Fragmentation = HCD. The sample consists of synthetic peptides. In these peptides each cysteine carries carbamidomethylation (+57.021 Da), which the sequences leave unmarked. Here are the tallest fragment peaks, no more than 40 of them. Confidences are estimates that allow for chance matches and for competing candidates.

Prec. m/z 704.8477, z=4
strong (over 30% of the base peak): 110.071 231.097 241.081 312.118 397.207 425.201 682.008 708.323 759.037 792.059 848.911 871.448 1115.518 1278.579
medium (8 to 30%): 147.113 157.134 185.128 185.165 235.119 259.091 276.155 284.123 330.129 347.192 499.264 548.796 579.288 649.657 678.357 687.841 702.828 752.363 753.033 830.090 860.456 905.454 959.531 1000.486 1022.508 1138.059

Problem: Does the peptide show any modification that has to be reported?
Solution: No, there is none to report.

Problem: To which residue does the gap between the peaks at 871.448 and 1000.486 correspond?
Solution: The separation is 129.038, consistent with glutamate (E) at residue mass 129.043.

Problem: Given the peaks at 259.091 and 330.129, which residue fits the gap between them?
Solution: Observed 71.038, residue mass 71.037, matched to alanine (A).

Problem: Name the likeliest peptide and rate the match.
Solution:
* EEALVGSSPHLPALHYDEPAENLAEK (prob. 99%)

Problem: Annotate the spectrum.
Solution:
imm H 110.071
y1+ 147.113
AL-CO internal 157.134
AL internal 185.128
a2+ 231.097
PH internal 235.119
b2-H2O+ 241.081
b2+ 259.091
y2+ 276.155
b3-H2O+ 312.118
b3+ 330.129
y3+ 347.192
b4-H2O+ 425.201
y17+++ 649.657
y18+++ 682.008
y12++ 708.323
y21+++ 759.037
y22+++ 792.059
y15++ 848.911
y8+ 871.448
y16++ 905.454
y9+ 1000.486
y18++ 1022.508
y10+ 1115.518
y21++ 1138.059
y11+ 1278.579

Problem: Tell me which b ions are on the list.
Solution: b2 and b3.

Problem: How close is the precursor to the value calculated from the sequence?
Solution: Since the calculated m/z is 704.8489, the error works out to -1.7 ppm.

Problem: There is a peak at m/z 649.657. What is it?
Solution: Identity of m/z 649.657: y17+++ - the last 17 residues (HLPALHYDEPAENLAEK), charge 3+.